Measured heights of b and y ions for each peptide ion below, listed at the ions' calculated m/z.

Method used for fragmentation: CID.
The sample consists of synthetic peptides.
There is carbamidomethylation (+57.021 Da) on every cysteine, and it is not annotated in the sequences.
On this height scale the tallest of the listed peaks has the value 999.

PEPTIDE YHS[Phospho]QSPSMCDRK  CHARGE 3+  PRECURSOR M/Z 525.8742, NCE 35
152.111 ... 17 "y2++"
234.568 ... 33 "b3++"
289.639 ... 100 "y4++"
298.597 ... 17 "b4++"
301.130 ... 849 "b2"
303.214 ... 666 "y2"
342.113 ... 33 "b5++"
355.160 ... 166 "y5++"
390.639 ... 83 "b6++"
398.676 ... 117 "y6++"
418.241 ... 133 "y3"
434.155 ... 233 "b7++"
447.202 ... 982 "y7++"
468.128 ... 283 "b3"
490.718 ... 533 "y8++"
499.676 ... 533 "b8++"
554.747 ... 266 "y9++"
578.271 ... 466 "y4"
579.691 ... 250 "b9++"
596.186 ... 67 "b4"
637.204 ... 333 "b10++"
638.247 ... 999 "y10++"
683.219 ... 216 "b5"
706.776 ... 133 "y11++"
709.312 ... 266 "y5"
715.255 ... 50 "b11++"
796.344 ... 166 "y6"
867.303 ... 100 "b7"
893.397 ... 100 "y7"
980.429 ... 50 "y8"
998.344 ... 67 "b8"
1273.401 ... 33 "b10"

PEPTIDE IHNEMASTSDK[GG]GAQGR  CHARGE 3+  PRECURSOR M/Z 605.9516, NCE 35
175.119 ... 10 "y1"
216.122 ... 20 "y4++"
232.140 ... 80 "y2"
251.150 ... 240 "b2"
313.142 ... 40 "b5++"
348.660 ... 40 "b6++"
360.199 ... 80 "y3"
365.193 ... 60 "b3"
365.701 ... 390 "y6++"
392.176 ... 50 "b7++"
423.215 ... 230 "y7++"
431.236 ... 120 "y4"
442.700 ... 30 "b8++"
466.731 ... 160 "y8++"
486.216 ... 30 "b9++"
488.258 ... 569 "y5"
494.236 ... 70 "b4"
517.255 ... 80 "y9++"
543.730 ... 200 "b10++"
560.771 ... 210 "y10++"
596.289 ... 340 "y11++"
625.276 ... 110 "b5"
661.810 ... 60 "y12++"
664.799 ... 130 "b11++"
693.309 ... 90 "b12++"
696.313 ... 220 "b6"
726.331 ... 140 "y13++"
728.828 ... 150 "b13++"
730.395 ... 130 "y6"
783.345 ... 999 "b7"
792.857 ... 110 "b14++"
821.368 ... 30 "b15++"
845.422 ... 140 "y7"
851.882 ... 100 "y15++"
884.393 ... 50 "b8"
932.454 ... 80 "y8"
971.425 ... 70 "b9"
1033.502 ... 10 "y9"
1086.452 ... 110 "b10"
1120.534 ... 20 "y10"
1191.571 ... 30 "y11"
1322.612 ... 10 "y12"

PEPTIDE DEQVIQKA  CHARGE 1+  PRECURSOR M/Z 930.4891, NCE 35
346.208 ... 110 "y3"
373.135 ... 509 "b3"
459.293 ... 290 "y4"
472.204 ... 999 "b4"
558.361 ... 80 "y5"
585.288 ... 649 "b5"
686.420 ... 150 "y6"
713.346 ... 240 "b6"
815.462 ... 340 "y7"
841.441 ... 40 "b7"

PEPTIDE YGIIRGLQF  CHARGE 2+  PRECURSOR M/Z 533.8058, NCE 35
166.086 ... 130 "y1"
221.092 ... 110 "b2"
294.145 ... 160 "y2"
334.176 ... 160 "b3"
387.237 ... 30 "b7++"
407.229 ... 20 "y3"
423.763 ... 90 "y7++"
447.260 ... 90 "b4"
451.266 ... 999 "b8++"
452.274 ... 230 "y8++"
464.250 ... 70 "y4"
603.361 ... 250 "b5"
620.352 ... 240 "y5"
660.383 ... 30 "b6"
733.436 ... 460 "y6"
773.467 ... 470 "b7"
846.520 ... 100 "y7"
901.525 ... 400 "b8"
903.541 ... 80 "y8"

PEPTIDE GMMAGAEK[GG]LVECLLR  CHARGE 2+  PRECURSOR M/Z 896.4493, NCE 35
288.203 ... 30 "y2"
320.110 ... 30 "b3"
391.147 ... 20 "b4"
401.287 ... 90 "y3"
451.760 ... 20 "y7++"
502.239 ... 10 "b9++"
519.205 ... 90 "b6"
551.773 ... 20 "b10++"
561.318 ... 669 "y4"
572.829 ... 50 "y8++"
616.294 ... 30 "b11++"
637.350 ... 80 "y9++"
648.248 ... 100 "b7"
672.869 ... 110 "y10++"
690.360 ... 999 "y5"
696.309 ... 30 "b12++"
701.380 ... 220 "y11++"
736.898 ... 240 "y12++"
752.852 ... 120 "b13++"
789.429 ... 669 "y6"
802.418 ... 360 "y13++"
809.393 ... 80 "b14++"
867.939 ... 350 "y14++"
902.513 ... 320 "y7"
1003.470 ... 260 "b9"
1102.538 ... 470 "b10"
1144.651 ... 370 "y8"
1231.581 ... 340 "b11"
1273.693 ... 400 "y9"
1344.730 ... 130 "y10"
1391.612 ... 60 "b12"
1401.752 ... 310 "y11"
1472.789 ... 60 "y12"
1504.696 ... 160 "b13"
1603.829 ... 10 "y13"
1617.780 ... 230 "b14"

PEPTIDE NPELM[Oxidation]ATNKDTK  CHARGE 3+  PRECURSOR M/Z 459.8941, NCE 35
147.113 ... 20 "y1"
212.103 ... 40 "b2"
248.160 ... 599 "y2"
303.166 ... 10 "y5++"
341.146 ... 20 "b3"
353.690 ... 10 "y6++"
363.187 ... 20 "y3"
389.209 ... 120 "y7++"
454.230 ... 240 "b4"
491.282 ... 10 "y4"
508.247 ... 30 "b9++"
519.268 ... 110 "y9++"
565.761 ... 999 "b10++"
583.790 ... 200 "y10++"
601.265 ... 20 "b5"
605.325 ... 10 "y5"
616.285 ... 40 "b11++"
632.316 ... 150 "y11++"

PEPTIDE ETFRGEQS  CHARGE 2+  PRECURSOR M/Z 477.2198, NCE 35
231.098 ... 151 "b2"
234.108 ... 666 "y2"
296.148 ... 91 "b5++"
360.669 ... 636 "b6++"
412.698 ... 91 "y7++"
420.173 ... 272 "y4"
424.698 ... 999 "b7++"
534.267 ... 182 "b4"
576.274 ... 91 "y5"
720.331 ... 272 "b6"
723.342 ... 363 "y6"
848.390 ... 121 "b7"

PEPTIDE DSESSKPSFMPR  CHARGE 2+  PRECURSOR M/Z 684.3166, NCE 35
272.172 ... 30 "y2"
332.109 ... 20 "b3"
403.212 ... 30 "y3"
419.141 ... 20 "b4"
431.734 ... 20 "y7++"
475.250 ... 10 "y8++"
506.173 ... 20 "b5"
518.766 ... 120 "y9++"
550.281 ... 20 "y4"
583.287 ... 60 "y10++"
626.803 ... 350 "y11++"
634.268 ... 20 "b6"
637.313 ... 30 "y5"
734.365 ... 999 "y6"
862.460 ... 100 "y7"
949.492 ... 80 "y8"
965.421 ... 10 "b9"
1036.524 ... 60 "y9"
1096.462 ... 20 "b10"

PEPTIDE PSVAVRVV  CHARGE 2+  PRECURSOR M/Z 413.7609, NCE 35
185.092 ... 300 "b2"
217.155 ... 20 "y2"
284.160 ... 180 "b3"
305.687 ... 150 "b6++"
321.719 ... 20 "y6++"
355.198 ... 509 "b4"
373.256 ... 150 "y3"
454.266 ... 40 "b5"
472.324 ... 460 "y4"
543.361 ... 999 "y5"
610.367 ... 50 "b6"
642.430 ... 859 "y6"
709.436 ... 40 "b7"
729.462 ... 440 "y7"

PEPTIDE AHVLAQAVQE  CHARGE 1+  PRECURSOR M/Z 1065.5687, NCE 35
421.256 ... 20 "b4"
492.293 ... 70 "b5"
574.283 ... 20 "y5"
620.352 ... 160 "b6"
645.320 ... 50 "y6"
691.389 ... 400 "b7"
758.404 ... 30 "y7"
790.457 ... 999 "b8"
857.473 ... 30 "y8"
918.516 ... 539 "b9"

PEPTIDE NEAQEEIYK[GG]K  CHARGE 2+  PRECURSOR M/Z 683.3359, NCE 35
244.093 ... 110 "b2"
315.130 ... 50 "b3"
389.251 ... 80 "y2"
397.724 ... 20 "y5++"
443.188 ... 50 "b4"
462.245 ... 20 "y6++"
526.275 ... 20 "y7++"
552.314 ... 270 "y3"
561.793 ... 150 "y8++"
572.231 ... 50 "b5"
610.283 ... 70 "b9++"
626.314 ... 589 "y9++"
665.398 ... 999 "y4"
701.274 ... 20 "b6"
794.441 ... 90 "y5"
814.358 ... 80 "b7"
923.483 ... 170 "y6"
977.421 ... 50 "b8"
1051.542 ... 140 "y7"
1122.579 ... 130 "y8"
1219.559 ... 70 "b9"

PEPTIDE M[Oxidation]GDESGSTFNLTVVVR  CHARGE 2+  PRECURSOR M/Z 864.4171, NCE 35
274.187 ... 162 "y2"
320.091 ... 189 "b3"
373.256 ... 999 "y3"
449.134 ... 189 "b4"
472.324 ... 594 "y4"
536.166 ... 216 "b5"
568.327 ... 54 "y10++"
573.372 ... 891 "y5"
593.187 ... 81 "b6"
640.354 ... 54 "y12++"
680.219 ... 108 "b7"
686.456 ... 459 "y6"
762.389 ... 81 "y14++"
781.267 ... 216 "b8"
790.899 ... 270 "y15++"
800.499 ... 702 "y7"
928.335 ... 162 "b9"
947.567 ... 567 "y8"
1042.378 ... 81 "b10"
1048.615 ... 648 "y9"
1135.647 ... 378 "y10"
1155.462 ... 243 "b11"
1192.668 ... 594 "y11"
1256.510 ... 243 "b12"
1279.700 ... 432 "y12"
1355.578 ... 270 "b13"
1408.743 ... 216 "y13"
1454.647 ... 108 "b14"
1523.770 ... 27 "y14"
1553.715 ... 270 "b15"

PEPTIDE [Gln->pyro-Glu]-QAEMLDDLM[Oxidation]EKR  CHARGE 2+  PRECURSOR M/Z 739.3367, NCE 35
303.214 ... 340 "y2"
312.119 ... 569 "b3"
404.205 ... 70 "y6++"
432.257 ... 160 "y3"
443.159 ... 759 "b4"
461.719 ... 40 "y7++"
518.261 ... 190 "y8++"
556.244 ... 350 "b5"
579.292 ... 190 "y4"
583.781 ... 440 "y9++"
648.302 ... 130 "y10++"
652.281 ... 10 "b11++"
671.271 ... 120 "b6"
683.821 ... 20 "y11++"
692.376 ... 649 "y5"
786.297 ... 170 "b7"
807.403 ... 829 "y6"
899.382 ... 120 "b8"
922.430 ... 999 "y7"
1035.514 ... 310 "y8"
1046.417 ... 60 "b9"
1166.554 ... 30 "y9"
1175.459 ... 40 "b10"

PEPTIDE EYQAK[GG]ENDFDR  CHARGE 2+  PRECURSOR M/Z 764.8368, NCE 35
290.146 ... 150 "y2"
293.113 ... 20 "b2"
421.172 ... 100 "b3"
437.214 ... 420 "y3"
489.220 ... 20 "b7++"
492.209 ... 70 "b4"
519.236 ... 70 "y7++"
546.733 ... 20 "b8++"
552.241 ... 340 "y4"
554.755 ... 130 "y8++"
618.784 ... 360 "y9++"
666.284 ... 749 "y5"
677.781 ... 60 "b10++"
700.315 ... 320 "y10++"
734.347 ... 310 "b5"
795.327 ... 999 "y6"
863.389 ... 110 "b6"
977.432 ... 70 "b7"
1037.465 ... 599 "y7"
1092.459 ... 160 "b8"
1108.502 ... 589 "y8"
1236.560 ... 40 "y9"
1239.528 ... 60 "b9"
1354.555 ... 130 "b10"